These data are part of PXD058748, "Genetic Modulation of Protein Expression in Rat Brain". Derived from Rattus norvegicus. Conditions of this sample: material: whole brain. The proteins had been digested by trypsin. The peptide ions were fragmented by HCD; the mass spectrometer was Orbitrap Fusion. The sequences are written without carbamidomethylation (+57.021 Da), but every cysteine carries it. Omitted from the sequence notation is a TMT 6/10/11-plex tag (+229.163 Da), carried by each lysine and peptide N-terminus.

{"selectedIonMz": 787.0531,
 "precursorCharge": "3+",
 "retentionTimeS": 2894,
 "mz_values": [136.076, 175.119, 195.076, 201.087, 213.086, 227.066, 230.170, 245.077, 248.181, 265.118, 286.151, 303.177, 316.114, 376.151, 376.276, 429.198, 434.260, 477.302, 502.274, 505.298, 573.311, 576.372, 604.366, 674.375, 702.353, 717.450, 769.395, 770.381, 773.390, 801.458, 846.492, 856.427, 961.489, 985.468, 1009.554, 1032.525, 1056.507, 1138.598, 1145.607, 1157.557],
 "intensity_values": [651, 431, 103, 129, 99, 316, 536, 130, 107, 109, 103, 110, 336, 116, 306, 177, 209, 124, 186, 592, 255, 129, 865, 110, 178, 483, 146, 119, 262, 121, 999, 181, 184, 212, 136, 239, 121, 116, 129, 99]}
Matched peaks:
m/z 136.076: Y immonium
m/z 175.119: y1
m/z 201.087: internal AE
m/z 230.170: intact tag
m/z 286.151: y2-NH3
m/z 303.177: y2
m/z 434.260: b2
m/z 477.302: a3
m/z 502.274: y4
m/z 505.298: b3
m/z 573.311: y5
m/z 576.372: a4
m/z 604.366: b4
m/z 702.353: y6
m/z 717.450: b5
m/z 773.390: y7
m/z 846.492: b6
m/z 856.427: y8-CH4SO
m/z 985.468: y9-CH4SO
m/z 1009.554: b7
m/z 1056.507: y10-CH4SO
m/z 1138.598: b8
m/z 1157.557: y11-CH4SO
First choice: GFAVLEYETAEM(+15.99)AEAAQQR
P(correct): 0.99
Mods: oxidation on M12; Chemical formula: C99[13C]4H160N25[15N]O35S; Precursor mass error: +0.4 ppm; Intensity explained: 71%; Cleavages seen: 13 of 18; Order taken from the database: G1-F2, T9-M12, A16-Q17